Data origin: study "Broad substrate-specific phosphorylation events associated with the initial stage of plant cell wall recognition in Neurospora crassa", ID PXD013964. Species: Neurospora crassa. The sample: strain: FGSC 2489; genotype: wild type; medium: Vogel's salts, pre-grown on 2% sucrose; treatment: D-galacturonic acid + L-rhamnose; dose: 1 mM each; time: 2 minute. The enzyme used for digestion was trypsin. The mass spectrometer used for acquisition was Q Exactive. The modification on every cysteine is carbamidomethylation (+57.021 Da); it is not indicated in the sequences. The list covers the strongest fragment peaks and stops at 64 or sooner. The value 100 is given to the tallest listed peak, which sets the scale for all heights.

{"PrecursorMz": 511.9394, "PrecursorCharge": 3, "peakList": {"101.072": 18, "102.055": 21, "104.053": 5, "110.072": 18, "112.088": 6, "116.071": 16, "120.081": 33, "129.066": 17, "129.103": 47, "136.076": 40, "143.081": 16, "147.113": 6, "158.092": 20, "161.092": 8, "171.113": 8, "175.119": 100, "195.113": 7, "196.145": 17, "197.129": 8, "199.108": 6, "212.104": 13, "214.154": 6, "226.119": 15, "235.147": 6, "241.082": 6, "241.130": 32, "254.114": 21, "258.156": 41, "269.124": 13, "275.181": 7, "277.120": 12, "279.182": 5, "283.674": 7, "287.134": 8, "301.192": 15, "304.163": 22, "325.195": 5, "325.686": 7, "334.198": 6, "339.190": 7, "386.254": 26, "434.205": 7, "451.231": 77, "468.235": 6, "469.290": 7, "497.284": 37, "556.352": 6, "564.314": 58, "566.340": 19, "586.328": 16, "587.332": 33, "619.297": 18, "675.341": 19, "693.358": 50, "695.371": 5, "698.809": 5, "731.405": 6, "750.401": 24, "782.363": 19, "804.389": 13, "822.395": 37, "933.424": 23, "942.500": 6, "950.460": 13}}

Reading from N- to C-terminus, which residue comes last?
Residue: arginine (R).

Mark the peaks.
y1+ 175.119
y2+ 304.163
y3+ 451.231
y3++ 226.119
y4+ 564.314
y5+ 693.358
y6+ 822.395
y7+ 950.460
b2+ 258.156
b3+ 386.254
y1-NH3+ 158.092
y2-NH3+ 287.134
y3-NH3+ 434.205
y5-H2O+ 675.341
y6-H2O+ 804.389
y7-NH3+ 933.424
b2-NH3+ 241.130
b5-H2O+ 566.340
b5-H2O++ 283.674
PT-CO internal 171.113
PT internal 199.108
FE internal 277.120
imm. Q 101.072
imm. E 102.055
imm. R-NH3 112.088
imm. F 120.081

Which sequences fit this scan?
TRKPTQEEIFER (0.99)

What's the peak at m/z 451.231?
The signal at m/z 451.231 corresponds to y3+, namely the last 3 residues (FER), charge 1+.

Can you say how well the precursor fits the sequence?
m/z calculated: 511.9388. Resulting error: +1.1 ppm.

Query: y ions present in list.
y1, y2, y3, y4, y5, y6 and y7.